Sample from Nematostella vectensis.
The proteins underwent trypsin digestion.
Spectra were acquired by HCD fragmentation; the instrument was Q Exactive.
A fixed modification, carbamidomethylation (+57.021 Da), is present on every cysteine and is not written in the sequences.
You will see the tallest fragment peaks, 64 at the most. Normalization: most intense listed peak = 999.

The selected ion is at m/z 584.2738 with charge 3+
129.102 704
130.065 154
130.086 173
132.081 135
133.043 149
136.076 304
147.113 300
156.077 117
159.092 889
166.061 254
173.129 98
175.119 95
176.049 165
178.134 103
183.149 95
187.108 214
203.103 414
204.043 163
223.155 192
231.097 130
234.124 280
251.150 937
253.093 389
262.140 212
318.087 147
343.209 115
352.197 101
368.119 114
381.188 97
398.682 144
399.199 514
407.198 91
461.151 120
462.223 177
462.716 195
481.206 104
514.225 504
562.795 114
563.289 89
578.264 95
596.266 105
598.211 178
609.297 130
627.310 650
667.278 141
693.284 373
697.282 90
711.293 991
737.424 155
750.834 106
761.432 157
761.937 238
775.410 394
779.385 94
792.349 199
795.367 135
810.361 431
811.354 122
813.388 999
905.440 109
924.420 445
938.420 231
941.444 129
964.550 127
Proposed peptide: LHTEDDVQWLDHDK
Confidence: 99%
Runners-up: none close
Elemental formula: C76H111N21O27 | Precursor mass error: +2.1 ppm | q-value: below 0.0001 | Protein: Talin (NEMVEDRAFT_v1g159935, A7RL15) | Location: 176-189 | Taxon: Nematostella vectensis | Neutral mass: 1749.800 Da | Order not fixed by the main ion series: L1-H2, E4-D5
Identified fragments: 147.11 [y1] | 262.14 [y2] | 399.20 [y3] | 514.23 [y4] | 627.31 [y5] | 813.39 [y6] | 407.20 [y6^2] | 941.44 [y7] | 750.83 [y12^2] | 251.15 [b2] | 352.20 [b3] | 596.27 [b5] | 711.29 [b6] | 810.36 [b7] | 938.42 [b8] | 129.10 [y1-H2O] | 130.09 [y1-NH3] | 381.19 [y3-H2O] | 609.30 [y5-H2O] | 398.68 [y6-NH3^2] | 924.42 [y7-NH3] | 462.22 [y7-H2O^2] | 462.72 [y7-NH3^2] | 693.28 [b6-H2O] | 792.35 [b7-H2O] | 223.16 [a2] | 203.10 [TE-CO internal] | 231.10 [TE internal] | 253.09 [DH internal] | 368.12 [DHD internal] | 461.15 [TEDD internal] | 481.21 [LDHD internal] | 159.09 [imm(W)]